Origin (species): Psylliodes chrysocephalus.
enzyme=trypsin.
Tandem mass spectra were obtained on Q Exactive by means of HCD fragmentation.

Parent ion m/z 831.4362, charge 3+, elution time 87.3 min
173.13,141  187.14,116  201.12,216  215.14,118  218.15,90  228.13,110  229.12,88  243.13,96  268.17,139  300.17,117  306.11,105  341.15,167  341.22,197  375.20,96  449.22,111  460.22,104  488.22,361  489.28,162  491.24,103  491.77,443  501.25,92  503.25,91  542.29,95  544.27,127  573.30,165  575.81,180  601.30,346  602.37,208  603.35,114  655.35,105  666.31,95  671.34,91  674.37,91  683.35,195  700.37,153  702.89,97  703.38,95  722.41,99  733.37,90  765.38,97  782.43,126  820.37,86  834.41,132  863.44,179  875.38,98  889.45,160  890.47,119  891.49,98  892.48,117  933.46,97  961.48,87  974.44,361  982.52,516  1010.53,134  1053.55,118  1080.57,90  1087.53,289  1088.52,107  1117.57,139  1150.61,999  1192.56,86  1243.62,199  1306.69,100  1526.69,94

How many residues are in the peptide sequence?
Number of residues: 23.

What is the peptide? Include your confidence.
GPIN(deam)DFTEVIVGVPAPYLEYVAK
Match confidence: probable, 90%

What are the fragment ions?
y2 218.15
y6 722.41
y8 982.52
y8(2+) 491.77
y9 1053.55
y10 1150.61
y10(2+) 575.81
y12 1306.69
y13(2+) 703.38
b3 268.17
b8 875.38
b9 974.44
b10 1087.53
b12 1243.62
y2-NH3 201.12
internal-PYLE 503.25
internal-PYLEY 666.31
internal-PAPYLE 671.34
internal-PYLEYV 765.38

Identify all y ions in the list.
y2, y6, y8, y9, y10, y12 and y13.

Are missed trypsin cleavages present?
None.

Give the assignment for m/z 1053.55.
m/z 1053.55 represents y9, namely the last 9 residues (APYLEYVAK), charge 1+.

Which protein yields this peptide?
Triosephosphate isomerase (PSYICH_LOCUS10982, A0A9P0GCX0), residues 36 to 58.